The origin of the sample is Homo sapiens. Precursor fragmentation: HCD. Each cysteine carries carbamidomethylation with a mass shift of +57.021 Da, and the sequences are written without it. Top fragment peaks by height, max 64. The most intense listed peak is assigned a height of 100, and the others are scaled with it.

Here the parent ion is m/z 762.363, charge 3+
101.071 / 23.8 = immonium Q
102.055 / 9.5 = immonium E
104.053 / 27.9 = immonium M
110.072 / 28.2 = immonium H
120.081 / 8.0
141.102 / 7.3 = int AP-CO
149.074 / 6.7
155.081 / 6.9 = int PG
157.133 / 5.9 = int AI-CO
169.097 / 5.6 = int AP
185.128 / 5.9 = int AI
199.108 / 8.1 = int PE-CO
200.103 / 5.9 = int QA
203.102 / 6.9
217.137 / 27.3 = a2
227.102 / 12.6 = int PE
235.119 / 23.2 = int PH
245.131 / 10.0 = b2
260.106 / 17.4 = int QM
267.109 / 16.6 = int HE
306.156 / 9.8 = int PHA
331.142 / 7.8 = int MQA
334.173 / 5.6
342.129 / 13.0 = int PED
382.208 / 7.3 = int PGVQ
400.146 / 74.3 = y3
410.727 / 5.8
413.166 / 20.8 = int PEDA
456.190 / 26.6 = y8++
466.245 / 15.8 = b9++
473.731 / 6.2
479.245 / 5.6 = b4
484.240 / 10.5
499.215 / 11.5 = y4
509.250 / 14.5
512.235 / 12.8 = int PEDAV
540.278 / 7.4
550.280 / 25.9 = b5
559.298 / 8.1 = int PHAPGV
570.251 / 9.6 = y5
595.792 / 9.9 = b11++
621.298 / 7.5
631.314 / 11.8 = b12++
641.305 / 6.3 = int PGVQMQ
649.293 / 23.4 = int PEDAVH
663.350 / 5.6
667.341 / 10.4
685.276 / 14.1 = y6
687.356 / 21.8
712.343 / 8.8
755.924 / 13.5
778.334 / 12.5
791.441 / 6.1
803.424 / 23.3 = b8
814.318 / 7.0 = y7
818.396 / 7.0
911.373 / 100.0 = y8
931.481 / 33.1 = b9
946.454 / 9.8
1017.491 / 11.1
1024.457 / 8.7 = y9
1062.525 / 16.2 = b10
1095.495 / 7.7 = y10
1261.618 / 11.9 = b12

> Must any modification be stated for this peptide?
No modification to report.

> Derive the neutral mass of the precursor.
2284.067 Da. Working: subtract the proton mass 1.00728 from the m/z, then multiply by 3.

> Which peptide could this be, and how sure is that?
MLPHAPGVQMQAIPEDAVHED (prob. 99%)